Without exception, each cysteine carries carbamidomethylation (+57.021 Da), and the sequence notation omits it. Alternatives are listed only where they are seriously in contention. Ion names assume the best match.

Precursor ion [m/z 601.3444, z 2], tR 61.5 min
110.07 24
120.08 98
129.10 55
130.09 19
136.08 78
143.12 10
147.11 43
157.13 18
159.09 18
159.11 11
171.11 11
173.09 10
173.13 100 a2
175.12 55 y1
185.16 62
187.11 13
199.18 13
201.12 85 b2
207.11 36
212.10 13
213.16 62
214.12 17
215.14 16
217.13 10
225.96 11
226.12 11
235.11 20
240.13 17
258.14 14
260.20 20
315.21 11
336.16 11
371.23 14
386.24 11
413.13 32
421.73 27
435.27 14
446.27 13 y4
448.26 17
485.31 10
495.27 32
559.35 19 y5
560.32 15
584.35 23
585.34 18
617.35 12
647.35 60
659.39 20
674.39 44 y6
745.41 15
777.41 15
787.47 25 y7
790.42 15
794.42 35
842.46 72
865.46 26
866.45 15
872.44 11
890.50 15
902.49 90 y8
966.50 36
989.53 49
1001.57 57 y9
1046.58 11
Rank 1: SLVDIDLASLR
P(correct): 0.99
Formula: C52H92N14O18; Intensity explained: 26%; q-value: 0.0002; Neutral mass: 1200.674 Da; Order not shown by the fragments: S1-L2, A8-L10

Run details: Taxonomy: Scophthalmus maximus. The sample: material: liver lipid droplets; time: 48 hours post-injection; treatment: PBS injection (control). The sample was digested using trypsin. Mass spectrometer: Q Exactive HF. Fragmentation method: HCD.